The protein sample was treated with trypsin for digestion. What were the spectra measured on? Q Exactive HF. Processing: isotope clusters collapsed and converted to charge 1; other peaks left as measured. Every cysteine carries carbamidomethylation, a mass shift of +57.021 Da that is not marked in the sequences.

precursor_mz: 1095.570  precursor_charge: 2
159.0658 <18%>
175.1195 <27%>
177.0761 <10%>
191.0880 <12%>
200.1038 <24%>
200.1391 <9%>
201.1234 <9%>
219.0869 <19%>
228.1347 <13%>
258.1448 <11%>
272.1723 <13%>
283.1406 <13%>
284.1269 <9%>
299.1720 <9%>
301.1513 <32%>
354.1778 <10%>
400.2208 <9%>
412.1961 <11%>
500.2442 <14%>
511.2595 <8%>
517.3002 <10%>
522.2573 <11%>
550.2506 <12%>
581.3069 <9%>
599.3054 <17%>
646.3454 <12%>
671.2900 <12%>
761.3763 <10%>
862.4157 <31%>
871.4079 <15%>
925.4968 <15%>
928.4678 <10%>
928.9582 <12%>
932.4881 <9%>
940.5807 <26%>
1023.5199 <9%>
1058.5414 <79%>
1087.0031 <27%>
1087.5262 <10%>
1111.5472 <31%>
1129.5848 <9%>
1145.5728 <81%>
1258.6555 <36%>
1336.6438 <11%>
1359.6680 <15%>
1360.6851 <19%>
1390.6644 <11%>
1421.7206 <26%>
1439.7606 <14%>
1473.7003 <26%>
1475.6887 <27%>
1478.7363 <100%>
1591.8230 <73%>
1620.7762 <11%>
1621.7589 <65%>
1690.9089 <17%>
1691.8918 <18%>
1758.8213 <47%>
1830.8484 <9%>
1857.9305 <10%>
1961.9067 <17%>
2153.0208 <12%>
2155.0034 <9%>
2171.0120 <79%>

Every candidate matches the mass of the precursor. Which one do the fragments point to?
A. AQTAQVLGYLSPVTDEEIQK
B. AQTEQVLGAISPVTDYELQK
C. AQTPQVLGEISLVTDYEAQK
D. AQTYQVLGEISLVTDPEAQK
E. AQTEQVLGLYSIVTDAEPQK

A. Matching b and y ions: 15 for A, 3 for B, 2 for C, 2 for D and 2 for E.

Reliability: very high
Fragment assignments:
y4	517.3002
y5	646.3454
y6	761.3763
y7	862.4157
y9	1058.5414
y10	1145.5728
y11	1258.6555
y12	1421.7206
y13	1478.7363
y14	1591.8230
y15	1690.9089
b2	200.1038
b3	301.1513
b5	500.2442
b9	932.4881
y2-NH3	258.1448
b3-H2O	283.1406
b3-NH3	284.1269
b4-H2O	354.1778
b6-H2O	581.3069
int. QV-CO	200.1391
int. LS	201.1234
int. QV	228.1347
int. AQV	299.1720
int. TAQV	400.2208
int. PVTDEE	671.2900